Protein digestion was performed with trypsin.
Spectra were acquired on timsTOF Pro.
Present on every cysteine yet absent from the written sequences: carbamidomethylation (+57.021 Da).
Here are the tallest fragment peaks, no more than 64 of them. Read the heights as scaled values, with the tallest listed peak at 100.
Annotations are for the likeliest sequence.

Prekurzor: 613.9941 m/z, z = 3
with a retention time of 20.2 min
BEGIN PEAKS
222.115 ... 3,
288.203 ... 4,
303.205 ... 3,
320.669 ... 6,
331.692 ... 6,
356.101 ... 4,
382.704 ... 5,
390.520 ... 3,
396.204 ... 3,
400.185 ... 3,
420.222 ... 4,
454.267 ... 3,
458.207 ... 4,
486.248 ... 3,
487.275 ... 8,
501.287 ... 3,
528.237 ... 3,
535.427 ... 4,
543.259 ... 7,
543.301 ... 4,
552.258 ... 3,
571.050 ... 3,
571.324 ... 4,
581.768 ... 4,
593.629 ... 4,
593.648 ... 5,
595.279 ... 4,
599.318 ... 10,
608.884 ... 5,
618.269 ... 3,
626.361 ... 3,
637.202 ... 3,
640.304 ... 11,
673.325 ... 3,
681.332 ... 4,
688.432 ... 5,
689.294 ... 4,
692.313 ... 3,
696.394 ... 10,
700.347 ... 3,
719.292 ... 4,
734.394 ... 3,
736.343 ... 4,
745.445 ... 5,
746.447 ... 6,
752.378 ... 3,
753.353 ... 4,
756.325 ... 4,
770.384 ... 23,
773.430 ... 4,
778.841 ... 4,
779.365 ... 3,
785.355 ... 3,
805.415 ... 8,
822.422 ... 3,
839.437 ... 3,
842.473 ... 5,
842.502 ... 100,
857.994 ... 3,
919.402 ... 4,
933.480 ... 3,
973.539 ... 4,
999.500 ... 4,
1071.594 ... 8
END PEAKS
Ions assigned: 688.432 y6, 745.445 y7, 842.502 y8, 973.539 y9, 487.275 y9^2, 571.324 y11^2, 543.259 b5, 770.384 b8, 396.204 b4-H2O, 681.332 b7-H2O, 752.378 b8-H2O, 753.353 b8-NH3, 400.185 int NEVG, 454.267 int PGSVI
Putative IDs: {"GNKNEVGAPMPGSVIEIK": 0.90}
PTMs: none
Elemental formula: C79H134N22O26S
Precursor error: +2.4 ppm
Explained intensity: 45%
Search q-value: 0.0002
Residues the ladder does not order: G1-E5, V6-G7, S13-K18